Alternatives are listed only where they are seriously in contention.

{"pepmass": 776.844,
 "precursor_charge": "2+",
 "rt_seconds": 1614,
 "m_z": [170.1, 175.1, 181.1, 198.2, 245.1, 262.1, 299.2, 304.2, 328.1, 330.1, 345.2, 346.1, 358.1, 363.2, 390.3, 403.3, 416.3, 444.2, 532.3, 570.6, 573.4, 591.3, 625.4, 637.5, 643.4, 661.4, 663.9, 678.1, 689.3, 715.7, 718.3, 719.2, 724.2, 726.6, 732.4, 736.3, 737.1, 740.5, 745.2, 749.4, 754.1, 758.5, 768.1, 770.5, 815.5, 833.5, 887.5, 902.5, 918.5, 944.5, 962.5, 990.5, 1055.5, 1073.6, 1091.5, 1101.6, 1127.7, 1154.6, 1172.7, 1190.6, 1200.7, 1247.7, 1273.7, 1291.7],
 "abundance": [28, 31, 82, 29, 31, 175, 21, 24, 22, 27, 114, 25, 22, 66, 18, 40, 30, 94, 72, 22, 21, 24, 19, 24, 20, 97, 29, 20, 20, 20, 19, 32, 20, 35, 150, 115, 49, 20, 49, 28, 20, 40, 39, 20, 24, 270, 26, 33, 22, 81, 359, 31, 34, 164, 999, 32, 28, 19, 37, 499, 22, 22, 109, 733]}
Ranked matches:
1) NM(+15.99)TVEETAEEVER, probability 99%
Modifications: oxidation on M2
Chemical formula: C61H101N17O28S
Intensity explained: 78%
Backbone bonds with an ion: 11 of 12
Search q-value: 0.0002
Observed mass: 1551.673 Da
Order taken from the database: N1-M2
Assigned peaks:
  1091.5 y9
  1291.7 y11
  1190.6 y10
  962.5 y8
  833.5 y7
  262.1 b2
  1073.6 y9-H2O
  732.4 y6
  345.2 b3-H2O
  1273.7 y11-H2O
  661.4 y5
  444.2 b4-H2O
  944.5 y8-H2O
  532.3 y4
  363.2 b3
  403.3 y3
  1172.7 y10-H2O
  245.1 b2-NH3
  175.1 y1
  304.2 y2
  591.3 b5
  815.5 y7-H2O
  573.4 b5-H2O
  643.4 y5-H2O

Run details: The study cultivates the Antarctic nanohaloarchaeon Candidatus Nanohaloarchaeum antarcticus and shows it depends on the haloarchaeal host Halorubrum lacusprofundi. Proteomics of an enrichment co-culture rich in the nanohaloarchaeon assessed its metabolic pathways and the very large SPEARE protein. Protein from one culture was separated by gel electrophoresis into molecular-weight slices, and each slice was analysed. Sample details: run type: fraction series; organism: Candidatus Nanohaloarchaeum antarcticus with Halorubrum lacusprofundi (enrichment co-culture); material: cells (whole cell protein extract); extract: SDS-PAGE gel slice, in-gel trypsin digest; fraction: gel slice 52-95 kDa. Protease for the digest: trypsin. These spectra were measured on Orbitrap Fusion Lumos. Fragment masses are of low resolution, good to about 0.5 m/z.